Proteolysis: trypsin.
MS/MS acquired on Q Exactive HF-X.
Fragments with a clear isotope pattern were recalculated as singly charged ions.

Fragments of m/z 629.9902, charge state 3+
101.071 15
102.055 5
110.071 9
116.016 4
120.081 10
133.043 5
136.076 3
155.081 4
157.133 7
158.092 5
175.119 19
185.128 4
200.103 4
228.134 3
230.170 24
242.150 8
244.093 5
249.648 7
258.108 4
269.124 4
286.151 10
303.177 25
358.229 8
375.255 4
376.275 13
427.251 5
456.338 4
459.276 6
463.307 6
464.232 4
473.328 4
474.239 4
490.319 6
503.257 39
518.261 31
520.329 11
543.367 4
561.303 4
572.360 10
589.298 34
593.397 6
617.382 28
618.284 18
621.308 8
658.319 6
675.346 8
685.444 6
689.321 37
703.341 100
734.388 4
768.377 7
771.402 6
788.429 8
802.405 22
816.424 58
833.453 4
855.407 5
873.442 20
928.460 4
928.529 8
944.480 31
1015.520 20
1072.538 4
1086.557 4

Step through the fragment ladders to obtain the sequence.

The precursor, m/z 629.9902 with charge state 3+, has neutral mass 1886.949 Da.

Starting from water plus a proton (19.018), the y series reads from the C-terminus:
y1 175.119: +156.101 = R
y2 303.177: +128.058 = Q
y4 503.257: +200.080 = perhaps A + E (order unknown)
y5 618.284: +115.027 = D
y6 689.321: +71.037 = A
y7 802.405: +113.084 = L/I
y8 873.442: +71.037 = A
y10 1072.538: +199.096 = perhaps A + Q (order unknown)
Remaining mass between the last y ion and MH+: 815.42 = unidentified residues

b ladder, read from the N-terminal end, beginning with a proton (1.007):
b1 358.229: +357.222 = Q with the terminal +229.16
b2 518.261: +160.032 = C(+57.02)
b3 589.298: +71.037 = A
b4 703.341: +114.043 = N
b5 816.424: +113.083 = L/I
b6 944.480: +128.056 = Q
b7 1015.520: +71.040 = A
b8 1086.557: +71.037 = A

What the steps support is (tmt)-QC(cam)ANLQAALAD<gap 200.080>QR; they leave the rest open. Any L could be I.

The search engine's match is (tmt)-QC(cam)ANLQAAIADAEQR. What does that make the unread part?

Gap 200.080 -> AE (200.080)
Peptide mass: 1886.947 Da (calculated).

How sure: 0.99
Matched peaks:
y1 175.119
y2 303.177
y4 503.257
y5 618.284
y6 689.321
y7 802.405
y8 873.442
y10 1072.538
b1 358.229
b2 518.261
b3 589.298
b4 703.341
b5 816.424
b6 944.480
b7 1015.520
b8 1086.557
y1-NH3 158.092
y2-NH3 286.151
y9-NH3++ 464.232
a3 561.303
a4 675.346
a5 788.429
internal AI-CO 157.133
internal AI 185.128
internal QA 200.103
internal NL 228.134
internal LQ 242.150
internal EQ 258.108
imm. Q 101.071
imm. E 102.055
imm. C(cam) 133.043
cleaved tag 230.170